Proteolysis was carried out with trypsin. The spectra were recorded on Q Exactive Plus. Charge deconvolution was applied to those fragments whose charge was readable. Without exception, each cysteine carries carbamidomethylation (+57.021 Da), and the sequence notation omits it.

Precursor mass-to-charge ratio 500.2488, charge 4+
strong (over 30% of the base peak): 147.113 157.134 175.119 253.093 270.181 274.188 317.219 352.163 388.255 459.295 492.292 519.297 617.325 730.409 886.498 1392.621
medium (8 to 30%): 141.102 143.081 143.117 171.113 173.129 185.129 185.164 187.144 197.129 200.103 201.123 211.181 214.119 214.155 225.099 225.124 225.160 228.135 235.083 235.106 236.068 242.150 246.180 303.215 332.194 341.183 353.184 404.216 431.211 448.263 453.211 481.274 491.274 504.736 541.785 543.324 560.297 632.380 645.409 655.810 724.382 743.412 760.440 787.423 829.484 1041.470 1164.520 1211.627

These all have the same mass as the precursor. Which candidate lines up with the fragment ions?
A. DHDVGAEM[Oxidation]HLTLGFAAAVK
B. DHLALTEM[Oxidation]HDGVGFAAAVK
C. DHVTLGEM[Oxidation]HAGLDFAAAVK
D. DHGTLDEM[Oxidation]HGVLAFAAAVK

C, sequence DHVTLGEM[Oxidation]HAGLDFAAAVK. Match counts for b and y ions: 8 for A, 8 for B, 10 for C and 7 for D.

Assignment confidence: 0.99
Peak annotations: y1 = 147.113, AAA internal = 214.119, a2 = 225.099, b2-H2O = 235.083, AGL internal = 242.150, y2 = 246.180, b2 = 253.093, y3 = 317.219, b3 = 352.163, y4 = 388.255, b4 = 453.211, y5 = 459.295, y11-NH3²⁺ = 541.785, b11 = 1164.520, b13 = 1392.621